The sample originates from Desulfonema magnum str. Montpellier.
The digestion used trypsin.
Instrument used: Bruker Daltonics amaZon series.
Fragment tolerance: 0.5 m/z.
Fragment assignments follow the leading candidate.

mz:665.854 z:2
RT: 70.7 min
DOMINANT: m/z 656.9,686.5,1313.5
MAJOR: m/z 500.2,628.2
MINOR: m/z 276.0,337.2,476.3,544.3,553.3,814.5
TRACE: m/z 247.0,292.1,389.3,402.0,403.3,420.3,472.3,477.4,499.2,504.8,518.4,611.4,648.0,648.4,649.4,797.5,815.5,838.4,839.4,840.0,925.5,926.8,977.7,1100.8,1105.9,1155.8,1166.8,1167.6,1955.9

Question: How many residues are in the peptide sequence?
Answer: It has 11 residues.

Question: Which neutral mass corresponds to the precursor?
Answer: 1329.693 Da, i.e. (m/z − 1.00728) × 2.

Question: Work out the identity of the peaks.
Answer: 389.3: y3, 476.3: y4, 686.5: y6, 814.5: y7, 553.3: y9 2+, 797.5: y7-NH3, 544.3: y9-H2O 2+, 337.2: b3-NH3, 500.2: b4-NH3, 628.2: b5-NH3, 838.4: b7-NH3, 925.5: b8-NH3, 1167.6: b10-NH3, 656.9: parent-H2O 2+, 477.4: y4 isotope, 815.5: y7 isotope

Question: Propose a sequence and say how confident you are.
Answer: {"QPQYQPLSLEK": "confident"}